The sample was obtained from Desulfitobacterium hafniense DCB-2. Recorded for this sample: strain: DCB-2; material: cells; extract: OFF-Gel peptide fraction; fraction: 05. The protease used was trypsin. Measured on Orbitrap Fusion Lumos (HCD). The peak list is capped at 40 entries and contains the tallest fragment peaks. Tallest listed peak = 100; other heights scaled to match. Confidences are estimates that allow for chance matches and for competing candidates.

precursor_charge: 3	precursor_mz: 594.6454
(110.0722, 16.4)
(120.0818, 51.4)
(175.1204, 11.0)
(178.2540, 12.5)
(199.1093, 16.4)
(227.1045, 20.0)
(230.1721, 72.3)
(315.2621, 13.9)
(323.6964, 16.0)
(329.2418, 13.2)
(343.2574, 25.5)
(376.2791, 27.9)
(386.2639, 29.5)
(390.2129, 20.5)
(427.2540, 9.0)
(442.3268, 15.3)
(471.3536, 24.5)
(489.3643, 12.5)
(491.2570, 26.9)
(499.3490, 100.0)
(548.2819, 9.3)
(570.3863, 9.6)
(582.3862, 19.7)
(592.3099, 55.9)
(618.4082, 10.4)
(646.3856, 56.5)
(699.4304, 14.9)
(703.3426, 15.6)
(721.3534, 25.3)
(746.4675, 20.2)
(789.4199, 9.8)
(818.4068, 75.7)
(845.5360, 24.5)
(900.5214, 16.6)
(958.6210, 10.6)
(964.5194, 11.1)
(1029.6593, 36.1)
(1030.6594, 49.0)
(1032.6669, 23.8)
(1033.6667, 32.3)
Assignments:
120.0818 → immonium F
175.1204 → y1
199.1093 → internal PE-CO
227.1045 → internal PE
230.1721 → tag ion
329.2418 → b1
386.2639 → b2
390.2129 → y4
471.3536 → a3
491.2570 → y5
499.3490 → b3
582.3862 → b4-CH4SO
592.3099 → y6
646.3856 → b4
703.3426 → y7-H2O
721.3534 → y7
818.4068 → y8
900.5214 → b7-CH4SO
964.5194 → b7
Proposed sequence: (tmt)-VGIM(ox)FGNPETTTGGR, probability 99%
Modified residues: a TMT 6/10/11-plex tag on the N-terminus and oxidation on M4
Calculated mass: 1780.8981 Da
Error: +9.1 ppm
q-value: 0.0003
Neutral mass: 1780.914 Da
Order not fixed by the main ion series: F5-N7, T12-G14